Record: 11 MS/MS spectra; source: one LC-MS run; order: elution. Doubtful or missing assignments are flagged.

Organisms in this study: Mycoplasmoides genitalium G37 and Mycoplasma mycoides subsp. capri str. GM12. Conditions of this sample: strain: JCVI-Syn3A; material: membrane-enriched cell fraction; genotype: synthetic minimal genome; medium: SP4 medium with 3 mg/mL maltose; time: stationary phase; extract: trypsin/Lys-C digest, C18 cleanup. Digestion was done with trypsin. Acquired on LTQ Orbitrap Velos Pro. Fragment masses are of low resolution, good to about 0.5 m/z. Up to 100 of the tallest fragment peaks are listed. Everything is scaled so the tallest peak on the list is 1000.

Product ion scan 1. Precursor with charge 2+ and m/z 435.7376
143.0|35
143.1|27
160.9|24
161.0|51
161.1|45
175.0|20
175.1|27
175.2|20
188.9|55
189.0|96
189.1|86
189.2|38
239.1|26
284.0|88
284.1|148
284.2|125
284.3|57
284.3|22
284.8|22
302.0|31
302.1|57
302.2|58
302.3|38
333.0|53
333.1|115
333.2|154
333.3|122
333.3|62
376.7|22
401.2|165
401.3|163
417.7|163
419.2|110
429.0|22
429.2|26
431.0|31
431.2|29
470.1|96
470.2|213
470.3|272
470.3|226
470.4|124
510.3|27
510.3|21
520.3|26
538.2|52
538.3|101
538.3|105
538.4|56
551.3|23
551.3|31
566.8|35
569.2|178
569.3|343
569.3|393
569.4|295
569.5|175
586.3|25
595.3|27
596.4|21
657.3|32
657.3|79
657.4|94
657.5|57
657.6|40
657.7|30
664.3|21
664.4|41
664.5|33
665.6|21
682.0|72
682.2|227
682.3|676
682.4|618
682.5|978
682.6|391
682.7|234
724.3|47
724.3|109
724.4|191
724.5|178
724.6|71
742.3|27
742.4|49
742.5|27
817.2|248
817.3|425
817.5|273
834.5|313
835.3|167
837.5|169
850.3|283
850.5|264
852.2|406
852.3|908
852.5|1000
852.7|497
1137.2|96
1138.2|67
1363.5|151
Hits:
* STLVHGEK (90%)
Ion assignments: 161.0 (a2), 189.0 (b2), 284.1 (b3-H2O), 302.2 (b3), 333.2 (y3), 401.2 (b4), 470.3 (y4), 510.3 (a5), 520.3 (b5-H2O), 538.3 (b5), 551.3 (y5-H2O), 569.3 (y5), 595.3 (b6), 664.4 (y6-H2O), 682.5 (y6), 724.4 (b7)

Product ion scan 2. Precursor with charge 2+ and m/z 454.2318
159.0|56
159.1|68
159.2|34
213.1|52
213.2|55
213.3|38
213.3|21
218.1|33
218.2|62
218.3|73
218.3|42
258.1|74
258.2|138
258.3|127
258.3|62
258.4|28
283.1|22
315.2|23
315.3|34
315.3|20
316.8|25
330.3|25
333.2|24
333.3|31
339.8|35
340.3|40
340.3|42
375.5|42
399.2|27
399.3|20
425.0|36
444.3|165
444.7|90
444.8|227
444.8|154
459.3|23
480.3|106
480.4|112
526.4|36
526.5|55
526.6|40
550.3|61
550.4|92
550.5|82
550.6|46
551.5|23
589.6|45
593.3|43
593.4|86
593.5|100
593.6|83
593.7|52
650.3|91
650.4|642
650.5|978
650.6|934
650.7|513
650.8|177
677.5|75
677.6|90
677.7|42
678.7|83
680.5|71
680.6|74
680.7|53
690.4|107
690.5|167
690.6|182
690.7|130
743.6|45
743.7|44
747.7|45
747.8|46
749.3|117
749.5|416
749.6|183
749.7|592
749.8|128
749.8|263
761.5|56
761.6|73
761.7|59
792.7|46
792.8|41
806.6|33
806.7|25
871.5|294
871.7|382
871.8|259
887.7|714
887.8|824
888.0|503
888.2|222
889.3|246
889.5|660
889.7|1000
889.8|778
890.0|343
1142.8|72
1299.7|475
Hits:
* TGVGLM[+15.9949]DAK (90%)
Ion assignments: 218.3 (y2), 258.2 (b3), 333.3 (y3), 375.5 (y7++), 480.4 (y4), 593.5 (y5), 650.5 (y6), 690.6 (b7), 743.6 (b8-H2O), 749.7 (y7), 761.6 (b8), 806.6 (y8)

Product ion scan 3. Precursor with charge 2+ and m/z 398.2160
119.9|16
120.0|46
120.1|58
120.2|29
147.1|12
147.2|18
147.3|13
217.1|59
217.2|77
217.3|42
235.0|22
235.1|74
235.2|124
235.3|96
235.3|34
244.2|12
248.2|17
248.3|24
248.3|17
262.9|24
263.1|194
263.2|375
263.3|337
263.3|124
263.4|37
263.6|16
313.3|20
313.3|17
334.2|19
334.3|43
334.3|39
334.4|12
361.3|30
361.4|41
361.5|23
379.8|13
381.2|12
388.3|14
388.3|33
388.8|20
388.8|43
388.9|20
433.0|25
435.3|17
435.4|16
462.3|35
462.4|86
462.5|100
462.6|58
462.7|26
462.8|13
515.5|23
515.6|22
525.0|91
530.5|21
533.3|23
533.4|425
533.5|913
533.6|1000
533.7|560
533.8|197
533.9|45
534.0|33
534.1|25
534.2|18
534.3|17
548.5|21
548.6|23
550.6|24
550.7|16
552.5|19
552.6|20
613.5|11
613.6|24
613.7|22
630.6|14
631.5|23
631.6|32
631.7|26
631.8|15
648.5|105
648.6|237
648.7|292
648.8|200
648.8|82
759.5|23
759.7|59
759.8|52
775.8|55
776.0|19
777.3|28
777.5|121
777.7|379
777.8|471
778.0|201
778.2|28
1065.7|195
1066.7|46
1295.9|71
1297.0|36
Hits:
* FDATLTK (75%)
* something unlisted (25%)
Ion assignments: 235.2 (a2), 248.3 (y2), 263.2 (b2), 334.3 (b3), 361.4 (y3), 462.5 (y4), 515.5 (y5-H2O), 530.5 (b5-H2O), 533.6 (y5), 548.6 (b5), 648.7 (y6)

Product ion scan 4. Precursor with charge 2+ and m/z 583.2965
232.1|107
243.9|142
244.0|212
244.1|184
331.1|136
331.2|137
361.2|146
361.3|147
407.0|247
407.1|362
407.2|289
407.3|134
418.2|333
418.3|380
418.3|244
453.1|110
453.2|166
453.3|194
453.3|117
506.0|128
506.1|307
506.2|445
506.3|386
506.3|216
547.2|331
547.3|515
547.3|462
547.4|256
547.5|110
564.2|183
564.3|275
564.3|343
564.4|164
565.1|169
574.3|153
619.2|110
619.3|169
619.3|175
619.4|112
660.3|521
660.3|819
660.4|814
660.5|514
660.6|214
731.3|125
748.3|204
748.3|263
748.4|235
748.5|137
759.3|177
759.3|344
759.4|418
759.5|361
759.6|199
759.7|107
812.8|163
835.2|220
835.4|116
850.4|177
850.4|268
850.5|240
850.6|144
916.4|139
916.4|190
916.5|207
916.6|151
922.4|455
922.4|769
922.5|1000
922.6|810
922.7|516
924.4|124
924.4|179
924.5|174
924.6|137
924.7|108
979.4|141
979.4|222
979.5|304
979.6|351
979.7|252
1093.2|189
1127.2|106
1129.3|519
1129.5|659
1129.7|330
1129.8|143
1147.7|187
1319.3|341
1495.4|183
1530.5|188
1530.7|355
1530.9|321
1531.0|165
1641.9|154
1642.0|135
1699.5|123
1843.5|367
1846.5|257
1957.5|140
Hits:
* [+57.0215]-GEYVLESVGR (60%)
* GE[+57.0215]YVLESVGR (15%)
* something unlisted (25%)
Ion assignments for the first candidate: 232.1 (y2), 244.0 (b2), 331.2 (y3), 407.1 (b3), 418.3 (y4), 506.2 (b4), 547.3 (y5), 574.3 (parent-H2O++), 619.3 (b5), 660.3 (y6), 748.3 (b6), 759.4 (y7), 835.4 (b7), 916.5 (b8-H2O), 922.5 (y8)

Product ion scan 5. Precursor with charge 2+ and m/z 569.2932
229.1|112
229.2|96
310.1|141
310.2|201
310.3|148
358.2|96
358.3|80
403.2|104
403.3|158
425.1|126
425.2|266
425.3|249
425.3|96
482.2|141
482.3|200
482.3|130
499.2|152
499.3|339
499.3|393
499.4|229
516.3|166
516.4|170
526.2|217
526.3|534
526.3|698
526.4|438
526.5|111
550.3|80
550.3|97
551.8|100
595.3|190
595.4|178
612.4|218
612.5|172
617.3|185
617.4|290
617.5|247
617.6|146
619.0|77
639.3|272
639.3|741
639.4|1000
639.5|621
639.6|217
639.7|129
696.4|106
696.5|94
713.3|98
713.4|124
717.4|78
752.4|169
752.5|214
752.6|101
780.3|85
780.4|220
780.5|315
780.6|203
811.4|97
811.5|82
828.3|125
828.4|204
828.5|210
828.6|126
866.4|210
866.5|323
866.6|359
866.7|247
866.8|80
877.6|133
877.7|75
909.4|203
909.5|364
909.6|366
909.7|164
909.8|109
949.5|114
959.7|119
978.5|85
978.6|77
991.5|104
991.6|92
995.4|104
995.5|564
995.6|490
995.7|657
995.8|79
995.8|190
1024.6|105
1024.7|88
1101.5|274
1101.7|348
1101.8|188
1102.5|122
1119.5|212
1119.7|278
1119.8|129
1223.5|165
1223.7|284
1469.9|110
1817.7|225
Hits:
* IDEYTLEVR (90%)
Ion assignments: 229.1 (b2), 358.2 (b3), 403.3 (y3), 499.4 (y4-NH3), 516.4 (y4), 617.4 (y5), 717.4 (b6-H2O), 780.5 (y6), 909.6 (y7), 1024.6 (y8)

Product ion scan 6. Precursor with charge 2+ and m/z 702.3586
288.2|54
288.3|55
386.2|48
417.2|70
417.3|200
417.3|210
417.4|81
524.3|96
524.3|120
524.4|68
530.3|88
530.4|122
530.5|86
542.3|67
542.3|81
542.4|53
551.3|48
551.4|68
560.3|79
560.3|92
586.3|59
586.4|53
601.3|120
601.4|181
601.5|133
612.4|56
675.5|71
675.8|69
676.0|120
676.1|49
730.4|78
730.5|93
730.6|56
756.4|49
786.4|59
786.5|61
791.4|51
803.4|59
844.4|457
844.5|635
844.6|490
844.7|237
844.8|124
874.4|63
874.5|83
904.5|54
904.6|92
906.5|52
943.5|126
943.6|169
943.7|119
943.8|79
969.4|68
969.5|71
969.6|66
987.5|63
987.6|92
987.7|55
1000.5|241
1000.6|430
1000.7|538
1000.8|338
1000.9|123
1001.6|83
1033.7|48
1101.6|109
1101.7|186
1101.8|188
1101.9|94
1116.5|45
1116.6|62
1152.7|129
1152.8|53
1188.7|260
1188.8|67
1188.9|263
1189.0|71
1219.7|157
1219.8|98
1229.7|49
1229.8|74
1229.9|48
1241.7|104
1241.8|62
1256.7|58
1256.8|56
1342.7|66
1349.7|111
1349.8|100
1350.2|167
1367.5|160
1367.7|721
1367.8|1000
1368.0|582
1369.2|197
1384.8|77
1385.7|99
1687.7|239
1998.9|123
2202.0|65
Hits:
* SGASTGVNEALELR (90%)
Ion assignments: 288.3 (y2), 386.2 (b5-H2O), 417.3 (y3), 530.4 (y4), 542.3 (b7-H2O), 551.4 (y10++), 560.3 (b7), 601.4 (y5), 730.5 (y6), 786.5 (b9-NH3), 803.4 (b9), 844.5 (y7), 874.5 (b10), 943.6 (y8), 969.5 (b11-H2O), 987.6 (b11), 1000.7 (y9), 1101.8 (y10), 1116.6 (b12), 1188.9 (y11), 1229.8 (b13), 1241.7 (y12-H2O)

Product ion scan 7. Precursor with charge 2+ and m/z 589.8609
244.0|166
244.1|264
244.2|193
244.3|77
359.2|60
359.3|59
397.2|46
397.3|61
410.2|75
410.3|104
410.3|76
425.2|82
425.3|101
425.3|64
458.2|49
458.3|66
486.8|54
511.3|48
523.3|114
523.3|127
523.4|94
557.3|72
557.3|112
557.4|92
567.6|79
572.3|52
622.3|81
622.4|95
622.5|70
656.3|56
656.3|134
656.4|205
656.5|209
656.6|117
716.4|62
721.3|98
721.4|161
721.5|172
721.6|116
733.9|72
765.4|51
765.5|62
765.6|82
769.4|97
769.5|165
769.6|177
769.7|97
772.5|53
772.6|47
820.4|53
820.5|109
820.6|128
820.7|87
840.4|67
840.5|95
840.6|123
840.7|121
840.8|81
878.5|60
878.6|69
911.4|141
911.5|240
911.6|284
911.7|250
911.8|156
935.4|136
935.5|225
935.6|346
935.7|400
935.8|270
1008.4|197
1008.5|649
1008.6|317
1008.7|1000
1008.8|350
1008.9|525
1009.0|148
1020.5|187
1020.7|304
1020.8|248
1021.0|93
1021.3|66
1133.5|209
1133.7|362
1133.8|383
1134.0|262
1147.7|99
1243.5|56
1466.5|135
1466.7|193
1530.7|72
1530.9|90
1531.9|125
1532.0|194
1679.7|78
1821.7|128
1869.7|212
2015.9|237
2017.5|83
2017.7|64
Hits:
* [+57.0215]-LPAAIVVVDPK (40%)
* something unlisted (60%)
Ion assignments: 244.1 (y2), 359.2 (y3), 410.3 (b4), 458.3 (y4), 523.3 (b5), 557.3 (y5), 622.4 (b6), 656.5 (y6), 721.5 (b7), 769.6 (y7), 820.6 (b8), 840.6 (y8), 911.6 (y9), 935.7 (b9), 1008.7 (y10)

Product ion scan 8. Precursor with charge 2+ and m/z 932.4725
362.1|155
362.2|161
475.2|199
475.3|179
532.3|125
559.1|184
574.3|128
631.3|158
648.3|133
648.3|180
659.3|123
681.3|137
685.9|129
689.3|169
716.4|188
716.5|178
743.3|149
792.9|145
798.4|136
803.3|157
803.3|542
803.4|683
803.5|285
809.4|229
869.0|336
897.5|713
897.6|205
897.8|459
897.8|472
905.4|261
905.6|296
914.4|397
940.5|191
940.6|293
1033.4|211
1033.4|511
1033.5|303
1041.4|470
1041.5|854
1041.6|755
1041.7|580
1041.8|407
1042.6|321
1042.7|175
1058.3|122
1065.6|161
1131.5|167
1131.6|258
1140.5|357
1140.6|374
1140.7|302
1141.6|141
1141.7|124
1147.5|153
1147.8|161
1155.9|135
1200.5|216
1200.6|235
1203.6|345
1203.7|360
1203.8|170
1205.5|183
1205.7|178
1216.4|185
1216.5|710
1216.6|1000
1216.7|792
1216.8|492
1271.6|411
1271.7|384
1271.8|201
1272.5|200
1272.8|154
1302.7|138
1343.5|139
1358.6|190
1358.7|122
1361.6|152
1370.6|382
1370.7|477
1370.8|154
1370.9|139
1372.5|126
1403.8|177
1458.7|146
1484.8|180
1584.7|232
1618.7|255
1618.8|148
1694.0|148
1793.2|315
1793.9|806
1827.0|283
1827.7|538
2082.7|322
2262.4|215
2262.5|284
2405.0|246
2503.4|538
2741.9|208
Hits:
* DYTIVMVTHSLQQATR via the M+1 peak (90%)
Ion assignments: 362.2 (b3-H2O), 475.3 (y4), 574.3 (b5-H2O), 685.9 (y12++ or b12-H2O++), 716.4 (y6), 792.9 (y14++), 803.4 (y7), 905.4 (b8-H2O), 940.6 (y8), 1041.5 (y9), 1140.6 (y10), 1147.8 (b10), 1271.6 (y11), 1370.7 (y12), 1584.7 (y14)

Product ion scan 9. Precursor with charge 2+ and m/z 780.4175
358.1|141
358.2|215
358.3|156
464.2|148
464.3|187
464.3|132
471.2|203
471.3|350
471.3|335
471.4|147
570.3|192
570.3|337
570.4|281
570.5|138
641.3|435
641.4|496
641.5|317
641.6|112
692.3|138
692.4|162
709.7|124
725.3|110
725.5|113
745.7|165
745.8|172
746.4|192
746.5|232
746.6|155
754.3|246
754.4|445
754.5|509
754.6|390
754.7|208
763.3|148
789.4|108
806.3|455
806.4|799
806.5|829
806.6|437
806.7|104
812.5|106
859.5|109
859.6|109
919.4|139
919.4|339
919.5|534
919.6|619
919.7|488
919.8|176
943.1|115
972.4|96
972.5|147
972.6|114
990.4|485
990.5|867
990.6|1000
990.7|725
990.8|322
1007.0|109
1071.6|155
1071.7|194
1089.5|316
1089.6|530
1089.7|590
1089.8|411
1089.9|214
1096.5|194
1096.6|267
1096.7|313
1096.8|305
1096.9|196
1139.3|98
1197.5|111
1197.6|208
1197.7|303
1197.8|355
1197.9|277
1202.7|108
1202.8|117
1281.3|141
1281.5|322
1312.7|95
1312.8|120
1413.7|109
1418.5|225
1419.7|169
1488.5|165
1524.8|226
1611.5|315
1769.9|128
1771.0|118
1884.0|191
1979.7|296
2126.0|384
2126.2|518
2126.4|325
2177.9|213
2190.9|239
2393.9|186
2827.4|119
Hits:
* DIEIVAINDLTDTK (90%)
Ion assignments: 358.2 (b3), 464.3 (y4), 471.3 (b4), 570.3 (b5), 641.4 (b6), 692.4 (y6), 754.5 (b7), 789.4 (y7-NH3), 806.5 (y7), 919.6 (y8), 972.5 (y9-H2O), 990.6 (y9), 1071.7 (y10-H2O), 1089.7 (y10), 1096.7 (b10), 1197.8 (b11), 1202.8 (y11), 1312.8 (b12), 1413.7 (b13)

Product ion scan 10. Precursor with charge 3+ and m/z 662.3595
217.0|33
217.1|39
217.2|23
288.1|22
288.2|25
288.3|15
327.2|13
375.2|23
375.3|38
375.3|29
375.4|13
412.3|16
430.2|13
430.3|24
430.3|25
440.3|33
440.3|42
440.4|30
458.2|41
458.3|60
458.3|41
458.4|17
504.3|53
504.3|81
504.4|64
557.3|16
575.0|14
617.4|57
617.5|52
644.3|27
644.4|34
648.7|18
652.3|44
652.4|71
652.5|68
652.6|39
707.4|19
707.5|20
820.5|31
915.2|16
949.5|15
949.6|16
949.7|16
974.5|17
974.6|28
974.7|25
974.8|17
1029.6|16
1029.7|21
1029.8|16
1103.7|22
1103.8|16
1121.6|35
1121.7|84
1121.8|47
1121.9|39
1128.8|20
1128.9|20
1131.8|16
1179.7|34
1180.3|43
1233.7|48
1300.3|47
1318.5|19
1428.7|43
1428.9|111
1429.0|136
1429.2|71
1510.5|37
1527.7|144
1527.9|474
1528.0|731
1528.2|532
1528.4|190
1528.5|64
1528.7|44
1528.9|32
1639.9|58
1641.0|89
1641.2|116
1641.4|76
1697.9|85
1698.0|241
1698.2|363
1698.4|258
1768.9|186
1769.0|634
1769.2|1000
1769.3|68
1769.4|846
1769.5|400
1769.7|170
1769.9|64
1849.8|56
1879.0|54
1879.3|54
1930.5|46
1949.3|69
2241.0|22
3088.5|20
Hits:
* SEAGIVNSVVFMVPTIHGK (40%)
* something unlisted (60%)
Ion assignments: 217.1 (b2), 288.2 (b3), 430.3 (a5), 440.3 (b5-H2O), 458.3 (b5), 504.3 (y14-H2O+++), 652.4 (y6), 1029.7 (y9), 1103.7 (b11), 1128.8 (y10), 1429.0 (y13), 1528.0 (y14), 1641.2 (y15), 1698.2 (y16), 1769.2 (y17)

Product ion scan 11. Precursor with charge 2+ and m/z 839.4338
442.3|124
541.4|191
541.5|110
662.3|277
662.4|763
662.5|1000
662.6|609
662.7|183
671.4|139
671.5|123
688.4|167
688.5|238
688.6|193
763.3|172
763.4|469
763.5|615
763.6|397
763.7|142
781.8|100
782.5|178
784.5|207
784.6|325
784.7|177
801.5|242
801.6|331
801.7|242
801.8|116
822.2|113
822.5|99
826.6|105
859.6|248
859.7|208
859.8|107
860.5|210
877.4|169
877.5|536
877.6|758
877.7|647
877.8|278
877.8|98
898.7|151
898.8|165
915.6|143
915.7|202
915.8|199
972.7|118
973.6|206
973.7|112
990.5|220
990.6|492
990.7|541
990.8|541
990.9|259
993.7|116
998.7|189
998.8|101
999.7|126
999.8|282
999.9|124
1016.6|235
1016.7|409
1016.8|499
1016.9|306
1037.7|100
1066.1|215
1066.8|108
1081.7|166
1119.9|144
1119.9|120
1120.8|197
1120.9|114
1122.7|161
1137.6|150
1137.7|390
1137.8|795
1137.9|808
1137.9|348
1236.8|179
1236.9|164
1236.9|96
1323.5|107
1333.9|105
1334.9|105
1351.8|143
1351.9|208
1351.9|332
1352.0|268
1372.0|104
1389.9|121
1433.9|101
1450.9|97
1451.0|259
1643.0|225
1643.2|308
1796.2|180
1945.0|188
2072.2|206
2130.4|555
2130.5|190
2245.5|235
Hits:
* NLVDVFLNTPFEGGR (99%)
Ion assignments: 442.3 (b4), 541.4 (b5), 662.5 (y6), 671.4 (b6-NH3), 688.5 (b6), 763.5 (y7), 782.5 (y14++), 784.6 (b7-NH3), 801.6 (b7), 859.6 (y8-H2O), 877.6 (y8), 898.8 (b8-NH3), 915.7 (b8), 972.7 (y9-H2O), 973.6 (y9-NH3), 990.7 (y9), 998.7 (b9-H2O), 999.8 (b9-NH3), 1016.8 (b9), 1120.8 (y10-NH3), 1137.9 (y10), 1236.8 (y11), 1334.9 (y12-NH3), 1351.9 (y12), 1389.9 (b12), 1433.9 (y13-NH3), 1451.0 (y13)